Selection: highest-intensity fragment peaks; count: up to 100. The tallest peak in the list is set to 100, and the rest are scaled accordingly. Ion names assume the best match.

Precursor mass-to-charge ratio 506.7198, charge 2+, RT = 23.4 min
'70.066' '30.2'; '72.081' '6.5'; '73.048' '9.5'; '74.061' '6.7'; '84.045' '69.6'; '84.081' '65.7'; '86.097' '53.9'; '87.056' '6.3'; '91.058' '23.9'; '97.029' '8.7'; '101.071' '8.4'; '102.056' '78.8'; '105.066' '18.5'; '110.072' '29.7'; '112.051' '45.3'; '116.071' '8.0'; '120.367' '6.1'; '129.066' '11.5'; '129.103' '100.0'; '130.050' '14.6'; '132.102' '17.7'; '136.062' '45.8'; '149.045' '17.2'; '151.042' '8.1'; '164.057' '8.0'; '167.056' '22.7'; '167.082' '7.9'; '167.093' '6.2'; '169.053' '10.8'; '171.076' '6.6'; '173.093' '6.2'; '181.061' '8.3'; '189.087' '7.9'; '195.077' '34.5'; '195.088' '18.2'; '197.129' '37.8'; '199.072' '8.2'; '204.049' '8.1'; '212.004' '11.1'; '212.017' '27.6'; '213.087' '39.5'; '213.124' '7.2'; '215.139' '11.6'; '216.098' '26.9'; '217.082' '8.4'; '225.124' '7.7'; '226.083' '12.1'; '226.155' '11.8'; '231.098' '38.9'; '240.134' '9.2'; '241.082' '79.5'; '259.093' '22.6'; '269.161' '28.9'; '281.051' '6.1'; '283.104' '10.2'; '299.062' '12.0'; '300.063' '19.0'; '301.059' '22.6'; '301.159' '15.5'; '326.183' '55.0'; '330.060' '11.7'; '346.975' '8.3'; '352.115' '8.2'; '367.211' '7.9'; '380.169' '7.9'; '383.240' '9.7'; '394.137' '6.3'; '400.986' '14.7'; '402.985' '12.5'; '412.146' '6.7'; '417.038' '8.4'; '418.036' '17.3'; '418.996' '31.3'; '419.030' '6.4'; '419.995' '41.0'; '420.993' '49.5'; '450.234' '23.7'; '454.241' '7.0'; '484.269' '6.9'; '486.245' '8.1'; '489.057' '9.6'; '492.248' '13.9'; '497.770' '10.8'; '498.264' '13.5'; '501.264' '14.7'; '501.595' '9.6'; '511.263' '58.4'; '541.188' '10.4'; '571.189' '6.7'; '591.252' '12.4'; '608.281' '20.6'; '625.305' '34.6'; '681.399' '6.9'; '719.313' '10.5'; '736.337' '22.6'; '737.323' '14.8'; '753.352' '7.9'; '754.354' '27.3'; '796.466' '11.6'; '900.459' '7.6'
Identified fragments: y_1 +L 132.10, y_2 +H 269.16, y_3 +G 326.18, y_4 +Q 454.24, y_5 +G 511.26, y_6 +N 625.31, y_7 +E 754.35, b_2 +EE 259.09, y_6-NH3 608.28, y_7-H2O 736.34, y_7-NH3 737.32, b_2-H2O 241.08, b_5-H2O 541.19, a_1 102.06, a_2 231.10, int GQGH 380.17, imm E-H2O 84.05, imm L/I 86.10, imm N 87.06, imm Q 101.07, imm H 110.07
Candidate: EEENGQGHL (confidence 0.99)
Calculated monoisotopic mass: 1011.4258 Da; Matched intensity: 35%; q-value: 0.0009; From protein: Phosphorylated adapter RNA export protein (PHAX, Q9H814); Location: 189-197; Species: Homo sapiens; Observed mass: 1011.425 Da; Order not fixed by the main ion series: none

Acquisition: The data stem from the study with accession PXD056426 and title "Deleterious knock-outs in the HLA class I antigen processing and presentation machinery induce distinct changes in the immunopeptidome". Sampled organism(s): Homo sapiens. Sample conditions: strain: HAP1; material: cultured cells; extract: HLA class I immunopeptides (W6/32 immunoprecipitation). The workflow contained no protease digestion step. Instrument: Q Exactive HF, HCD.